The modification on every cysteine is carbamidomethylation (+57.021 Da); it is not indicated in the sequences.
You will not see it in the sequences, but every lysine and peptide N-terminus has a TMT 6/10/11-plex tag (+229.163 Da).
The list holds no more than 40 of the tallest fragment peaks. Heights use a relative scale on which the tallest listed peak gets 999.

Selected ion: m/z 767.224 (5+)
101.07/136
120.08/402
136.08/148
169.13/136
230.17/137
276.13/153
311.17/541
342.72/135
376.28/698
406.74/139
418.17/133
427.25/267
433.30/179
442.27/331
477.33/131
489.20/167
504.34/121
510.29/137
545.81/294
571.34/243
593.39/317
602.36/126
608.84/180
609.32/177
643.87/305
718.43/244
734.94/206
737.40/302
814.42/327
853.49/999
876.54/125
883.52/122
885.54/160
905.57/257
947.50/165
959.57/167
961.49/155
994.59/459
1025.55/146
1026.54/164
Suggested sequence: AQAALQAVSAVQSGNLSLPGATSNEGTLLPGQSPVLR (confidence 0.60)
Measured neutral mass: 3831.084 Da
What each peak is: y8 (853.49); y8²⁺ (427.25); y19²⁺ (947.50); b4 (571.34); b7 +LQA (883.52); Imm-Q (101.07); whole tag (230.17)

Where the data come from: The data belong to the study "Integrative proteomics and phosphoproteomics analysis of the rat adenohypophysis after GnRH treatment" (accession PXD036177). This one is from Rattus norvegicus. Experimental condition: material: adenohypophysis; multiplexed conditions: negative control and GnRH (gonadorelin) treated. Digestion was done with trypsin. Which instrument and fragmentation? Q Exactive HF and HCD.